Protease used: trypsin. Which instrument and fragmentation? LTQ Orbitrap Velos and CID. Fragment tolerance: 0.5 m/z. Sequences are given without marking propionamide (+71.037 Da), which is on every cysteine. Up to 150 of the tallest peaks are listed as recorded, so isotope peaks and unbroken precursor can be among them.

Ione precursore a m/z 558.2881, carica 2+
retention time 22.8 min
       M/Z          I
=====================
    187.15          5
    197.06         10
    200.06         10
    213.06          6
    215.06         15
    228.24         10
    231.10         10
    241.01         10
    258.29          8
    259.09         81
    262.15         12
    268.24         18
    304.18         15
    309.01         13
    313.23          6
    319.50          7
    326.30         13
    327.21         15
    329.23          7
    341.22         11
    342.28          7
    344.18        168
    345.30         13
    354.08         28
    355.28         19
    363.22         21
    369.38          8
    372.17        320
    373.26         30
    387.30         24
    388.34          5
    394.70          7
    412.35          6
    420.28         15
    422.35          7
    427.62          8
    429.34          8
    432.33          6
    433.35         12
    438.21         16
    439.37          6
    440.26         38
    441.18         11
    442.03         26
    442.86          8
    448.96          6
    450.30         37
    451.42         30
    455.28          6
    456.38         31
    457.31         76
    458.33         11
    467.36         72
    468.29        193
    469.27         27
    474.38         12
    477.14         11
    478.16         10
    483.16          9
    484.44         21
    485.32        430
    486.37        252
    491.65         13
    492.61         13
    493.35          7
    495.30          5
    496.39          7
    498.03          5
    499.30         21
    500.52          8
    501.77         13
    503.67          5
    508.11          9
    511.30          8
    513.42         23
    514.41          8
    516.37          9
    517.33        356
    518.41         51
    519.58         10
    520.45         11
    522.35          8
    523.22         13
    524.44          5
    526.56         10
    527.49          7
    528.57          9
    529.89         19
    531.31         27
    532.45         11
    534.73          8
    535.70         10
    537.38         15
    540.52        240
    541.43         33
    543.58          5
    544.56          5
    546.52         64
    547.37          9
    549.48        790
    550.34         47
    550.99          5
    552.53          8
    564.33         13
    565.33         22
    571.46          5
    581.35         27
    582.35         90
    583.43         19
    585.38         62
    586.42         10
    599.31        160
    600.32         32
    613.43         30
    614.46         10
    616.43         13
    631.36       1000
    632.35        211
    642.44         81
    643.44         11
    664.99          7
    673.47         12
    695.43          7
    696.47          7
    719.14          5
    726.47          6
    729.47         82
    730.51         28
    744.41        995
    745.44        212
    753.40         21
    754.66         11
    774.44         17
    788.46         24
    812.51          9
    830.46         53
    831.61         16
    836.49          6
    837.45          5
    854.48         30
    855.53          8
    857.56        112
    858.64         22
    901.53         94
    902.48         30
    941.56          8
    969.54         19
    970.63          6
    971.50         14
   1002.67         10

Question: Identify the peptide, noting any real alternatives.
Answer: GSNLINPGTDK - 99%

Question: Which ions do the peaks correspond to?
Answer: 259.09 (b3), 344.18 (a4), 363.22 (y3), 372.17 (b4), 373.26 (b4 13C), 457.31 (a5), 467.36 (b5-H2O), 468.29 (b5-NH3), 469.27 (b5-NH3 13C), 485.32 (b5), 499.30 (y5-H2O), 517.33 (y5), 518.41 (y5 13C), 549.48 (p-H2O++), 581.35 (b6-H2O), 582.35 (b6-NH3), 583.43 (b6-NH3 13C), 599.31 (b6), 600.32 (b6 13C), 631.36 (y6), 632.35 (y6 13C), 744.41 (y7), 745.44 (y7 13C), 753.40 (b8), 854.48 (b9), 855.53 (b9 13C), 857.56 (y8), 858.64 (y8 13C)

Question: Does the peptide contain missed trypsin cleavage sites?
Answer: No, none.

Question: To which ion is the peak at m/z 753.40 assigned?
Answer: Identity of m/z 753.40: b8 - the first 8 residues (GSNLINPG), charge 1+.